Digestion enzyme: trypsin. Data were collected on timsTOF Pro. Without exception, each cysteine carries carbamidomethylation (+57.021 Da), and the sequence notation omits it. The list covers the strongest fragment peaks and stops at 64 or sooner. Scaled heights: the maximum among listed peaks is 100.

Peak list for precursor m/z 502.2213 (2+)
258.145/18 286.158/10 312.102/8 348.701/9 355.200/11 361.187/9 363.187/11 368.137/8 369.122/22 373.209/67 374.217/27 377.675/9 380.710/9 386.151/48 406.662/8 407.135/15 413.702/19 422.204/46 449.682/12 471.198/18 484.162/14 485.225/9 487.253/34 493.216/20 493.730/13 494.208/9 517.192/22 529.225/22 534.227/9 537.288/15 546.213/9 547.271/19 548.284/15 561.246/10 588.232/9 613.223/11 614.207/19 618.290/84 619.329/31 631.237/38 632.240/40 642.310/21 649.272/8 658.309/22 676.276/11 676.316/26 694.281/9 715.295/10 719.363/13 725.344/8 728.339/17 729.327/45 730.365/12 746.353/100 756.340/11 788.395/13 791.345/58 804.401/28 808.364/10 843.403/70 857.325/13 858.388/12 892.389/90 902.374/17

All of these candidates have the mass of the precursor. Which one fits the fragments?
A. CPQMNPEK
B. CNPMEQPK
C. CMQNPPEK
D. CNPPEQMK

Result: A, CPQMNPEK.

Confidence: 99%
Fragment ions: 258.145 is y2-H2O, 355.200 is y3-H2O, 368.137 is b3-H2O, 369.122 is b3-NH3, 373.209 is y3, 386.151 is b3, 422.204 is y7(2+), 487.253 is y4, 493.216 is prec-H2O(2+), 517.192 is b4, 613.223 is b5-H2O, 614.207 is b5-NH3, 618.290 is y5, 631.237 is b5, 728.339 is y6-H2O, 729.327 is y6-NH3, 746.353 is y6, 843.403 is y7, 857.325 is b7